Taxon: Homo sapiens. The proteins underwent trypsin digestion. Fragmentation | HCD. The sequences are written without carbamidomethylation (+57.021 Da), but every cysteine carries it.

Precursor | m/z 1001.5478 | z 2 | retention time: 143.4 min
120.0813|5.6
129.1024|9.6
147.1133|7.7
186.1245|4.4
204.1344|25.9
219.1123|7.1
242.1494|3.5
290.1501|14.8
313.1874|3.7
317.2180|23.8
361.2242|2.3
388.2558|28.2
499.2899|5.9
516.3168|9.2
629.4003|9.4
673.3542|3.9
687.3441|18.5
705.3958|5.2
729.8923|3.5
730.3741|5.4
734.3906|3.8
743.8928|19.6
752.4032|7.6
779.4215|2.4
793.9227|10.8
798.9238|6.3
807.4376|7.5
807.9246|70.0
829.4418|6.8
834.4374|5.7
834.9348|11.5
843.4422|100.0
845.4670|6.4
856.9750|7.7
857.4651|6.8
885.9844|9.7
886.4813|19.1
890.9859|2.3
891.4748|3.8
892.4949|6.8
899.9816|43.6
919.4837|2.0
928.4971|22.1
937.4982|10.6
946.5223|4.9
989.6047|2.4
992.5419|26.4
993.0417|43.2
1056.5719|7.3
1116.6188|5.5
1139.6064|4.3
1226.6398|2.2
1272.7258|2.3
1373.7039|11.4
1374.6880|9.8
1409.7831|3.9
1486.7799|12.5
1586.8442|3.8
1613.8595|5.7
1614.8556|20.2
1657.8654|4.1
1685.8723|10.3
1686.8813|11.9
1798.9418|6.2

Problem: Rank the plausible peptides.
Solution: FAAVGFHRGLTSELQALGK
ID confidence: 0.99

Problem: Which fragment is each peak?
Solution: y1 = 147.1133, y2 = 204.1344, y3 = 317.2180, y4 = 388.2558, y5 = 516.3168, y6 = 629.4003, y8 = 845.4670, y9 = 946.5223, y11 = 1116.6188, y12 = 1272.7258, y13 = 1409.7831, y13^2 = 705.3958, y15 = 1613.8595, y15^2 = 807.4376, y16^2 = 856.9750, y17^2 = 892.4949, b2 = 219.1123, b3 = 290.1501, b7 = 730.3741, b10 = 1056.5719, b13 = 1373.7039, b13^2 = 687.3441, b14 = 1486.7799, b14^2 = 743.8928, b15 = 1614.8556, b15^2 = 807.9246, b16 = 1685.8723, b16^2 = 843.4422, b17 = 1798.9418, b17^2 = 899.9816, b18^2 = 928.4971, y1-H2O = 129.1024, y2-H2O = 186.1245, y5-NH3 = 499.2899, b11-H2O = 1139.6064, b12-H2O = 1226.6398, b15-H2O^2 = 798.9238, b16-H2O^2 = 834.4374, b16-NH3^2 = 834.9348, b17-H2O^2 = 890.9859, b17-NH3^2 = 891.4748, b18-H2O^2 = 919.4837, a15 = 1586.8442, p-H2O^2 = 992.5419, p-NH3^2 = 993.0417, int(LQ) = 242.1494, int(LQA) = 313.1874, imm(F) = 120.0813, b16 13C = 1686.8813

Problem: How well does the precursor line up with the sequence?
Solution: Referenced to the computed m/z of 1001.5471, the error is +0.7 ppm.

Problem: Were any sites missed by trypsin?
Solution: It contains 1, located after R8.

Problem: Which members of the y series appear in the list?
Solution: y1, y2, y3, y4, y5, y6, y8, y9, y11, y12, y13, y15, y16 and y17.

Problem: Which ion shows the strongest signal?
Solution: m/z 843.4422: b16^2, the first 16 residues (FAAVGFHRGLTSELQA), charge 2+.